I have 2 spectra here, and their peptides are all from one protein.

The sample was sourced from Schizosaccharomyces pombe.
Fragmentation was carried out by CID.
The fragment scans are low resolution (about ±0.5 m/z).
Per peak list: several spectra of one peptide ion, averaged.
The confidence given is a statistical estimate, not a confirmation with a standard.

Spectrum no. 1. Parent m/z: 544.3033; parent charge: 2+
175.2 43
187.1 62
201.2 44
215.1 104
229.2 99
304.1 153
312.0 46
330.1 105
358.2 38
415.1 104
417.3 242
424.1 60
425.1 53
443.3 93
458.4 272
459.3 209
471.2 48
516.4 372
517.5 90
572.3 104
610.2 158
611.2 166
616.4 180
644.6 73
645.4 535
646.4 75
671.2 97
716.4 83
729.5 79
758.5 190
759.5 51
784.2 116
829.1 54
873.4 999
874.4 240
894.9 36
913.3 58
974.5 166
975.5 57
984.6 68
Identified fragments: 873.4 -> y(7), 645.4 -> y(5), 516.4 -> y(4), 417.3 -> y(3), 874.4 -> y(7) isotope, 758.5 -> y(6), 974.5 -> y(8), 304.1 -> y(2), 784.2 -> b(7), 330.1 -> b(3), 572.3 -> b(5), 215.1 -> b(2), 671.2 -> b(6), 443.3 -> b(4), 517.5 -> y(4) isotope, 646.4 -> y(5) isotope, 187.1 -> a(2), 913.3 -> b(8), 975.5 -> y(8) isotope, 759.5 -> y(6) isotope, 312.0 -> b(3)-H2O, 175.2 -> y(1)
What it could be:
#1 ITDLEVLER - 0.99

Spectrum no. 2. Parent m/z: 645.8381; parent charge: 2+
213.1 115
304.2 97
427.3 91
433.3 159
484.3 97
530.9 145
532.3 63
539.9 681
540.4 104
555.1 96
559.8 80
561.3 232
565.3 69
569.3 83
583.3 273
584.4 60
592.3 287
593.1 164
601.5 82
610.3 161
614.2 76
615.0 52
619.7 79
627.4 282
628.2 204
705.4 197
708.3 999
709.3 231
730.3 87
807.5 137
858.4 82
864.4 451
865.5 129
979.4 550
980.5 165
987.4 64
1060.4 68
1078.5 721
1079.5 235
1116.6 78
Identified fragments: 708.3 -> y(5), 1078.5 -> y(9), 539.9 -> y(9)++, 979.4 -> y(8), 864.4 -> y(7), 583.3 -> b(6), 1079.5 -> y(9) isotope, 561.3 -> y(4), 709.3 -> y(5) isotope, 980.5 -> y(8) isotope, 433.3 -> y(3), 530.9 -> y(9)-H2O++, 807.5 -> y(6), 865.5 -> y(7) isotope, 213.1 -> b(2), 484.3 -> b(5), 304.2 -> y(2), 427.3 -> b(4), 730.3 -> b(7), 858.4 -> b(8), 1116.6 -> b(10), 565.3 -> b(6)-H2O, 1060.4 -> y(9)-H2O, 987.4 -> b(9), 584.4 -> b(6) isotope
What it could be:
#1 LVVDGVFQEER - 0.99

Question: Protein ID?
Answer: Uncharacterized protein C11D3.15 (SPAC11D3.15, Q10094).

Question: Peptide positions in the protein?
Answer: LVVDGVFQEER (899-909), ITDLEVLER (1166-1174).

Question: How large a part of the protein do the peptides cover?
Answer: They cover 20 of 1317 residues (2%).